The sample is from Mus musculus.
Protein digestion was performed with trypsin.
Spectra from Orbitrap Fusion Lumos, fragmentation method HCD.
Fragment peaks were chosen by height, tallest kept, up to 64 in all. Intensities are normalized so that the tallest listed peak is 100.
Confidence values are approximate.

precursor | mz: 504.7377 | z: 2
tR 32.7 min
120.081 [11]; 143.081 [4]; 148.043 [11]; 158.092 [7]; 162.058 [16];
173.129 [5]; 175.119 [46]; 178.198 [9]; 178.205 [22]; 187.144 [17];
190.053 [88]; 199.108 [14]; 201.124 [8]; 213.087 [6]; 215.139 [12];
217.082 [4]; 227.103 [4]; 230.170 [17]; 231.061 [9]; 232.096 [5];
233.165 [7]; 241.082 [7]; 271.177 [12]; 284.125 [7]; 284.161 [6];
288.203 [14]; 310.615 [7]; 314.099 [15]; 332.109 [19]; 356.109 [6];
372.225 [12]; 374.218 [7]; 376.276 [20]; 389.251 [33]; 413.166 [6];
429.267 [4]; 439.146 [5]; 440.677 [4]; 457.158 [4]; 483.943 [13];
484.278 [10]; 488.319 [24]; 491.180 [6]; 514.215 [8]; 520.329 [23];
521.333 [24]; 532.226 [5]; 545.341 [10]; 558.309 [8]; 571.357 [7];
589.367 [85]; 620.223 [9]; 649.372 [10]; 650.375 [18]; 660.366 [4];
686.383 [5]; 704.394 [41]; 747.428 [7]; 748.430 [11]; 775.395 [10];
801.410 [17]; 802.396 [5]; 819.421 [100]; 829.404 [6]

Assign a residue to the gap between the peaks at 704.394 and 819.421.
Taking the difference yields 115.027, in agreement with aspartate (D), residue mass 115.027.

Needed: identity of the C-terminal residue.
Arginine, i.e. R.

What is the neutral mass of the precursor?
1007.461 Da. Working: subtract the proton mass 1.00728 from the m/z, then multiply by 2.

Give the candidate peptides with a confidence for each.
1) [Acetyl]-M[Oxidation]DESSILR, firm

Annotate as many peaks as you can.
175.12,y1
288.20,y2
488.32,y4
704.39,y6
819.42,y7
190.05,b1
158.09,y1-NH3
271.18,y2-NH3
686.38,y6-H2O
801.41,y7-H2O
802.40,y7-NH3
241.08,b2-CH4SO
457.16,b4-CH4SO
162.06,a1
314.10,internal DES-H2O
332.11,internal DES

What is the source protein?
non-specific serine/threonine protein kinase (Mast4, A0A668KMA1), residues 1 to 8.

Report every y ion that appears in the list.
y1, y2, y4, y6 and y7.